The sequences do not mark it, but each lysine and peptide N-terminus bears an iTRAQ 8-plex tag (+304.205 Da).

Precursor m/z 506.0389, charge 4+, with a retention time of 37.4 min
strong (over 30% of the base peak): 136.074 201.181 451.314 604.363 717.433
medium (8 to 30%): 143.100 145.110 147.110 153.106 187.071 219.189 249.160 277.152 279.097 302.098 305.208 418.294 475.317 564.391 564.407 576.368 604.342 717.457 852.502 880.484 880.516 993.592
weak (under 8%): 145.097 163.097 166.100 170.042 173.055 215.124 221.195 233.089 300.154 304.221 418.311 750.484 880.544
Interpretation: IGELYLYDGELK
Conf.: near certain
Chemical formula: C80[13C]14H149N19[15N]2O27 | Precursor error: -3.8 ppm | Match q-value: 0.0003 | Neutral mass: 2020.126 Da | Order not fixed by the main ion series: Y7-E10
Peak annotations:
451.314,y1
564.407,y2
418.294,b1
475.317,b2
604.363,b3
717.433,b4
880.516,b5
993.592,b6
576.368,a3
173.055,int(DG)
187.071,int(GE)
249.160,int(LY-CO)
277.152,int(LY)
279.097,int(YD)
300.154,int(GEL)
302.098,int(DGE)
136.074,Imm-Y

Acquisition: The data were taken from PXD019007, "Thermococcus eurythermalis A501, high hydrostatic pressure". The sample was taken from Thermococcus eurythermalis. Recorded for this sample: strain: A501; material: cells; medium: Thermococcales rich medium; genome: CP008887-CP008888. The proteins underwent trypsin digestion. The experiment used TripleTOF 5600 as its mass spectrometer.